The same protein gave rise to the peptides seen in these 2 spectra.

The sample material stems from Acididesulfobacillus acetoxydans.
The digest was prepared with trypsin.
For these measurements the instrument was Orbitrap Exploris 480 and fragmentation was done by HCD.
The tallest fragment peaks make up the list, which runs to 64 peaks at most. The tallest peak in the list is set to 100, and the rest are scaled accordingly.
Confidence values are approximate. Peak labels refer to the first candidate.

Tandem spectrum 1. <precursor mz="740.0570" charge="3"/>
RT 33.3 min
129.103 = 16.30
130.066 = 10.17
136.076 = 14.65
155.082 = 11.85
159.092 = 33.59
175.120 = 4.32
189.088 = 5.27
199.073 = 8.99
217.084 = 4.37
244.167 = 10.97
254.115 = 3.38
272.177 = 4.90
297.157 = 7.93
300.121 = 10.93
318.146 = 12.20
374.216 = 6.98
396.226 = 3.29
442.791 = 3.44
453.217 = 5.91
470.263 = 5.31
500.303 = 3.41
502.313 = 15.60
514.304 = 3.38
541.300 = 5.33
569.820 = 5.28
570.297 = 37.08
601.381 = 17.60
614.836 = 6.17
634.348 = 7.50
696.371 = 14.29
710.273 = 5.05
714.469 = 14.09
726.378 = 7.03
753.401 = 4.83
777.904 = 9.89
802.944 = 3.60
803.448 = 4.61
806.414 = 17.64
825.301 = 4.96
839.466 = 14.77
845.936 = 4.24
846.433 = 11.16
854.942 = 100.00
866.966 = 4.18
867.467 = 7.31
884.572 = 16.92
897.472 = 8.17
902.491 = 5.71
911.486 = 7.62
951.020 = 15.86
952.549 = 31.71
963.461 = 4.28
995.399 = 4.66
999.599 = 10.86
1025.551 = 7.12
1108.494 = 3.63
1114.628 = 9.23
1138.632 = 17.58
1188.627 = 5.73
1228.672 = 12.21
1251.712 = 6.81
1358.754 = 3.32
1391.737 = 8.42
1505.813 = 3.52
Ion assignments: 129.10 is y1-18, 136.08 is imm(Y), 189.09 is a2, 199.07 is b2-18, 217.08 is b2, 244.17 is y2, 300.12 is b3-18, 470.26 is y4, 541.30 is y5, 634.35 is y17^3, 753.40 is y13^2, 802.94 is y14^2, 803.45 is y14^2 M+1, 866.97 is y15^2, 867.47 is y15^2 M+1, 897.47 is y8, 902.49 is y16^2, 951.02 is y17^2, 1025.55 is y9, 1188.63 is y10, 1358.75 is y12, 1505.81 is y13
ID: DTTPAQVFAVYKNLEAPEPK (99%)
Likely co-fragmented peptide: IKGTNPDLIWLPGYYNDDGLIVKQAR [z=4] - 175.12 is y1, 374.22 is y3, 502.31 is y4, 514.30 is b5, 601.38 is y5, 714.47 is y6, 726.38 is b7, 839.47 is b8, 884.57 is y8, 952.55 is b9, 999.60 is y9, 1114.63 is y10, 1138.63 is b10, 1228.67 is y11, 1251.71 is b11, 1391.74 is y12

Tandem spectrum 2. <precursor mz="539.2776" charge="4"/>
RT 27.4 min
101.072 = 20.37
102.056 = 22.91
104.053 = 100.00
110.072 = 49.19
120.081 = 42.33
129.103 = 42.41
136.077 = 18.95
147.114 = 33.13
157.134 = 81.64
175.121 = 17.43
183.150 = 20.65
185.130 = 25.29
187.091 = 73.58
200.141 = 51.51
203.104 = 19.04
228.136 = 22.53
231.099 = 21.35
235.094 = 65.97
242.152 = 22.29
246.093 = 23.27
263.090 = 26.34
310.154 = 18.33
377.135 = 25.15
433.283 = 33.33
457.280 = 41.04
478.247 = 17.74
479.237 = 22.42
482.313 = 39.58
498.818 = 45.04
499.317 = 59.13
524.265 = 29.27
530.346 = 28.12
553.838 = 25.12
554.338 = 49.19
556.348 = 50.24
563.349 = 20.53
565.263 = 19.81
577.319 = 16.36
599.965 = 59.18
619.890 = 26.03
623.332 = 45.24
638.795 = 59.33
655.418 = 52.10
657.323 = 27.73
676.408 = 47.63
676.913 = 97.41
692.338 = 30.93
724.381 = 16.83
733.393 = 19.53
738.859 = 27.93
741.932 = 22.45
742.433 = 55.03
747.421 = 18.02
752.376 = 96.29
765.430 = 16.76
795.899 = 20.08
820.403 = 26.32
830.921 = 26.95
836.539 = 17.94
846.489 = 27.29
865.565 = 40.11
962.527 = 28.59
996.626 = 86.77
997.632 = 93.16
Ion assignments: 101.07 is imm(Q), 104.05 is imm(M), 110.07 is imm(H), 120.08 is imm(F), 157.13 is a2, 175.12 is y1, 185.13 is b2, 310.15 is int(ATH), 478.25 is y4, 479.24 is y8^2, 565.26 is y10^2, 577.32 is y5, 599.97 is y16^3, 638.80 is y11^2, 657.32 is y18^3, 692.34 is y6, 738.86 is y13^2, 747.42 is b8-18, 765.43 is b8, 820.40 is y7, 830.92 is y15^2
ID: ALATHALSIFGDHQDVMATR (99%)

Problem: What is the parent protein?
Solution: Pyruvate:ferredoxin oxidoreductase (DEACI_1060, A0A8S0XVN2).

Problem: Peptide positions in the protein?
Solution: ALATHALSIFGDHQDVMATR (115-134), DTTPAQVFAVYKNLEAPEPK (368-387).

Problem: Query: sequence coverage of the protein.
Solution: The sequence coverage is 40 of 1178 residues, equal to 3%.